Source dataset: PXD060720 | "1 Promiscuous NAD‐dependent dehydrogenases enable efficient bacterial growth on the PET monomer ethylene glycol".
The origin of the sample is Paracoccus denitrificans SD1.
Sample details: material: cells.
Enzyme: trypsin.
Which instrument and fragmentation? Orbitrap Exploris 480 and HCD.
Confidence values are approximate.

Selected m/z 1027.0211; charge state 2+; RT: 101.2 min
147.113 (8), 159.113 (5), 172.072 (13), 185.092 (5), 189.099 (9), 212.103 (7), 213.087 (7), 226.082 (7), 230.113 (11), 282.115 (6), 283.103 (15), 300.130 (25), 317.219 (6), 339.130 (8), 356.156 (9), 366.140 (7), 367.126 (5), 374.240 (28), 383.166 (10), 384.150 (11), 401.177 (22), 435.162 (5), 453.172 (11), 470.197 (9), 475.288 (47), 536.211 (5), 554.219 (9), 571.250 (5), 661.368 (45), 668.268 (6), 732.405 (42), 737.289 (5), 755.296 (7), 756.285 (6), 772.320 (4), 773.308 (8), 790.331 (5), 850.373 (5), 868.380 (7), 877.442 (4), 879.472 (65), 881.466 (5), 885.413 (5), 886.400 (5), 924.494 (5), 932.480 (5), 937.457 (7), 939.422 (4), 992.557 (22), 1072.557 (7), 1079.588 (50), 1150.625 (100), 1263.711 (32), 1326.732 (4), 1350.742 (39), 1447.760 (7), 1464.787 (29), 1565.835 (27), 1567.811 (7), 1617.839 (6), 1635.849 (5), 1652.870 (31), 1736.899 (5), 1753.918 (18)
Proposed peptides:
- GNQTSTNSIASIFAWTGGLK | 0.99
Modified residues: none
Chemical formula: C90H141N25O30
Calculated monoisotopic mass: 2052.0276 Da
Share of listed intensity explained: 80%
Cleavages seen: 17 of 19
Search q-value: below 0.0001
Protein: Isocitrate dehydrogenase [NADP] (Pden_2961, A1B6A1)
Measured neutral mass: 2052.028 Da
Residues the ladder does not order: G1-N2, G18-L19
Peak annotations:
y1 147.11
b2 172.07
internal QT-H2O 212.10
internal QT 230.11
b3-NH3 283.10
b3 300.13
y3 317.22
y4 374.24
b4-H2O 383.17
b4-NH3 384.15
b4 401.18
b5-H2O 470.20
y5 475.29
b6-H2O 571.25
y6 661.37
y7 732.41
b8-H2O 772.32
b8-NH3 773.31
b8 790.33
y8 879.47
b9-H2O 885.41
y18-H2O++ 932.48
y9 992.56
y10 1079.59
y11 1150.63
y12 1263.71
y13 1350.74
y14-NH3 1447.76
y14 1464.79
y15 1565.84
y16-NH3 1635.85
y16 1652.87
y17-NH3 1736.90
y17 1753.92